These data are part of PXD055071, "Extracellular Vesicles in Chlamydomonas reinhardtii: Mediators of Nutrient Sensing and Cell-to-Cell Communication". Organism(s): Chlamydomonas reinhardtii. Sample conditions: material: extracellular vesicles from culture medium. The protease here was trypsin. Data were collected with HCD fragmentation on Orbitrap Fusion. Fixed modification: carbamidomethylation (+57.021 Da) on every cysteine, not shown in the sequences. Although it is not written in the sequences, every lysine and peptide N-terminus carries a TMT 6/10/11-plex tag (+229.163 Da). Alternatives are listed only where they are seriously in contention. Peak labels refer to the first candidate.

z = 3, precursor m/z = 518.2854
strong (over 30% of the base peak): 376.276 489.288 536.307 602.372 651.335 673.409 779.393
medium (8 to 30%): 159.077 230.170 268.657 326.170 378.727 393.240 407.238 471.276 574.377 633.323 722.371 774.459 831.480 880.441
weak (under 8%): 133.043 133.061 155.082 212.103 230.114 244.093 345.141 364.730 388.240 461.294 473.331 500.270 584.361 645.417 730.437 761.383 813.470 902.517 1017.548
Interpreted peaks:
  602.372 b4
  651.335 y3
  536.307 y2
  673.409 b5
  376.276 y1
  489.288 b3
  779.393 y5
  722.371 y4
  831.480 b7
  774.459 b6
  880.441 y6
  230.170 whole tag
  471.276 b3-H2O
  268.657 y2^2+
  574.377 a4
  159.077 internal TG
  326.170 y3^2+
  633.323 y3-H2O
  584.361 b4-H2O
  345.141 internal TGAD
  645.417 a5
  813.470 b7-H2O
  388.240 b2
  1017.548 b9
  230.114 internal ATG
  133.043 imm C(cam)
  461.294 a3
  902.517 b8
  244.093 internal GAD
  212.103 internal ATG-H2O
  761.383 y5-H2O
Shortlist: {"ASTLATGADCK": "firm"}
Elemental formula: C59[13C]8H115N15[15N]2O22S
Calculated mass: 1551.8332 Da
Explained intensity: 89%
Cleavages seen: 9 of 10
Termini: one end was not made by the enzyme
Stretches of unproven order: A1-S2